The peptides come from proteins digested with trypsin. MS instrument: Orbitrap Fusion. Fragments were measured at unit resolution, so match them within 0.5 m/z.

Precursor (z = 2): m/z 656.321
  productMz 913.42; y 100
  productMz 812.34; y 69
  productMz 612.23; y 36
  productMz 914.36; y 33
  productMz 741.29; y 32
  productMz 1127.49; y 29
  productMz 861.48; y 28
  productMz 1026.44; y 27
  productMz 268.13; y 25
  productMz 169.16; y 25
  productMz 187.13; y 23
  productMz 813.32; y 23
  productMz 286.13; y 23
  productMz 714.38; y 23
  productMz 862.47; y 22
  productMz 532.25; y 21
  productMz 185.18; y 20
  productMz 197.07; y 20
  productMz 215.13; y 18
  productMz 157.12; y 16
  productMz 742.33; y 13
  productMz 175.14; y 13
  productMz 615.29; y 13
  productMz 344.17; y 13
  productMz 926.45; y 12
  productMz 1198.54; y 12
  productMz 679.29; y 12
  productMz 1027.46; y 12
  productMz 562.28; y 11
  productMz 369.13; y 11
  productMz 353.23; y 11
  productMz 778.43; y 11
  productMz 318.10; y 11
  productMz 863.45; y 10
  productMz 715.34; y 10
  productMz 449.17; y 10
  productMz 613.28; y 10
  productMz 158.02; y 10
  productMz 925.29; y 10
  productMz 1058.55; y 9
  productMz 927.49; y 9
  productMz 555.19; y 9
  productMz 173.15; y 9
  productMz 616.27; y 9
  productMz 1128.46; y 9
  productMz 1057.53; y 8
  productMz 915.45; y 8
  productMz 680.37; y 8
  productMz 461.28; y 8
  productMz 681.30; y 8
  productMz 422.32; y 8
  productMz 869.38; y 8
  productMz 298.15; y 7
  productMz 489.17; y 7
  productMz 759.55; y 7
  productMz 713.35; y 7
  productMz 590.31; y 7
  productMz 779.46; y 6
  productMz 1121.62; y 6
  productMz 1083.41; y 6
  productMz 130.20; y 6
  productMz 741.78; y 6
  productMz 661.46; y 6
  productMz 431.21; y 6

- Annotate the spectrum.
  175.14 (y1), 449.17 (y3), 612.23 (y4), 741.29 (y5), 812.34 (y6), 913.42 (y7), 1026.44 (y8), 1127.49 (y9), 1198.54 (y10), 185.18 (b2), 286.13 (b3), 318.10 (y2-NH3), 431.21 (y3-H2O), 268.13 (b3-H2O), 157.12 (a2 or y1-H2O), 613.28 (y4 13C), 813.32 (y6 13C), 914.36 (y7 13C), 1027.46 (y8 13C), 1128.46 (y9 13C)

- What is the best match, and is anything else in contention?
  IATLTAEYNC[Carbamidomethyl]R
Assignment confidence: 99%

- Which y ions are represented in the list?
  y1, y3, y4, y5, y6, y7, y8, y9 and y10.

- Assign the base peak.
  Identity of m/z 913.42: y7 - the last 7 residues (TAEYNCR), charge 1+.